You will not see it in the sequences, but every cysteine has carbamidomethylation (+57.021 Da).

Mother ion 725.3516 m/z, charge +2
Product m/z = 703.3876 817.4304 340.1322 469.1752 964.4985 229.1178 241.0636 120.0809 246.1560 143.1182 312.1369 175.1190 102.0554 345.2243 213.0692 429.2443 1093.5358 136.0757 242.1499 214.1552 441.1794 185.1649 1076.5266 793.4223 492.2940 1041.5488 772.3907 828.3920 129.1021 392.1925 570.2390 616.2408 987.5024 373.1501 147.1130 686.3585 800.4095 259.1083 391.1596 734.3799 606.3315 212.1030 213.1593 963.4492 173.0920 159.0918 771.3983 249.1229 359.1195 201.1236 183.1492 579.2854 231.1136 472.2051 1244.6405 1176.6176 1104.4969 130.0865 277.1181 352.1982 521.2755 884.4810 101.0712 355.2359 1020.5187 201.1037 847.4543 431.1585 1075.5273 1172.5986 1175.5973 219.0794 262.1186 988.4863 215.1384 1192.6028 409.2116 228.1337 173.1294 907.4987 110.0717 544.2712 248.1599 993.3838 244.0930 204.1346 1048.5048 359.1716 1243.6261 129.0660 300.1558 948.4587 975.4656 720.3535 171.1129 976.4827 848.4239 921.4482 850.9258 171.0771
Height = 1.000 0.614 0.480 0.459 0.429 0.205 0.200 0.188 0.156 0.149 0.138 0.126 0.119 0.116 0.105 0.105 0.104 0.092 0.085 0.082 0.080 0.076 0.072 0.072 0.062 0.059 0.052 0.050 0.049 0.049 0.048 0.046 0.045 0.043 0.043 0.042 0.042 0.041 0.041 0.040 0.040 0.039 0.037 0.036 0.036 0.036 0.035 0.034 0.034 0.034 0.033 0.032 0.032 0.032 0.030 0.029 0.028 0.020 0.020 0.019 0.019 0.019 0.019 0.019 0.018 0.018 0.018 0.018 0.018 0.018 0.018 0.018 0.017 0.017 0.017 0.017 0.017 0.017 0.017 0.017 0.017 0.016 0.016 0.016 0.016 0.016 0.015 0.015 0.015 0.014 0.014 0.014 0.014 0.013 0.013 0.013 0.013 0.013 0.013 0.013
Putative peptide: CPVEFNPNFVAR [99%]
PTMs: only the fixed ones; Elemental formula: C65H96N18O18S; Precursor mass error: +1.1 ppm; Explained intensity: 53%; Bond coverage: 10 of 11; Stretches of unproven order: C1-P2
Explained peaks:
102.0554  immonium E
120.0809  immonium F
143.1182  int VA-CO
171.1129  int VA
175.1190  y1
201.1236  int VE-CO
212.1030  int NP
229.1178  int VE
246.1560  y2
249.1229  int EF-CO
259.1083  int EF-H2O
262.1186  int FN
277.1181  int EF
345.2243  y3
352.1982  y6++
359.1716  int FNP
373.1501  int EFN-H2O
391.1596  int EFN
492.2940  y4
606.3315  y5
686.3585  y6-NH3
703.3876  y6
800.4095  y7-NH3
817.4304  y7
964.4985  y8
1075.5273  y9-H2O
1076.5266  y9-NH3
1093.5358  y9
1175.5973  y10-NH3
1192.6028  y10

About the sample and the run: In terms of species, the sample is from Homo sapiens. Sample details: run type: fraction series; strain: Hep3B; material: cells; health: hepatocellular carcinoma; method: Q Exactive, data-dependent LC-MS/MS; fraction: fraction 9. The data were collected using HCD fragmentation.